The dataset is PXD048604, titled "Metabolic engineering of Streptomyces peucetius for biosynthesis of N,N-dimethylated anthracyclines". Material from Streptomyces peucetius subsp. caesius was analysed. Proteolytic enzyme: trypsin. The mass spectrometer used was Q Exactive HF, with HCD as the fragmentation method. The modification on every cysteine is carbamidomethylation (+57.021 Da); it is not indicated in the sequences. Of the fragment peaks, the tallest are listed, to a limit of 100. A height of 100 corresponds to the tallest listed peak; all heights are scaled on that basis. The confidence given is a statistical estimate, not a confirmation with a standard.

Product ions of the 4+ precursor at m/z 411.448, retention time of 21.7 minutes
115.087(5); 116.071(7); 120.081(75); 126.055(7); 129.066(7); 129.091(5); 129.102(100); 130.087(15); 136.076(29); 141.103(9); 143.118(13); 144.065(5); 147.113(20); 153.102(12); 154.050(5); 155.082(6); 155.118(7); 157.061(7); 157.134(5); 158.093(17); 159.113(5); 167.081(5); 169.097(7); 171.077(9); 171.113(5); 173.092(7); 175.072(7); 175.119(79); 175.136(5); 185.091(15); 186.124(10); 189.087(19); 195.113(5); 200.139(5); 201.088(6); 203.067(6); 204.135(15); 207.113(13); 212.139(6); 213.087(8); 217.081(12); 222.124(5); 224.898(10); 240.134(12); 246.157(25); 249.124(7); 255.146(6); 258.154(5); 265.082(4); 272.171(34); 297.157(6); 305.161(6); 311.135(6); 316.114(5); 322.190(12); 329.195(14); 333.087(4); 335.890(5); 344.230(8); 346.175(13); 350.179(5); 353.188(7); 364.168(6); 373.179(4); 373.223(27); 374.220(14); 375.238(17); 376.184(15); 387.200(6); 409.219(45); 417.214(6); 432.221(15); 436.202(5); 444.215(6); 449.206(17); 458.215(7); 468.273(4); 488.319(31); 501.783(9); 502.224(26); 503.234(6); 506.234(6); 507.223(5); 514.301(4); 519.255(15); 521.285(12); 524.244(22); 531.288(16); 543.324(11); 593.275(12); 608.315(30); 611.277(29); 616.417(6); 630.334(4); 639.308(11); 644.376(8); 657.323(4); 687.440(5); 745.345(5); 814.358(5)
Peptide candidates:
#1 RTEDKDTSVSDSFR, confident
Bond coverage: 10 of 13
Order not shown by the fragments: R1-T2, T7-V9
Assigned peaks: 120.081 is Imm-F; 158.093 is y1-NH3; 175.119 is y1; 249.124 is b6^3+; 258.154 is b2; 305.161 is y2-NH3; 322.190 is y2; 364.168 is b6-H2O^2+; 373.179 is b6^2+; 387.200 is b3; 409.219 is y3; 458.215 is b8-H2O^2+; 502.224 is b4; 506.234 is y4-H2O; 507.223 is y9^2+; 524.244 is y4; 593.275 is y5-H2O; 611.277 is y5; 745.345 is b6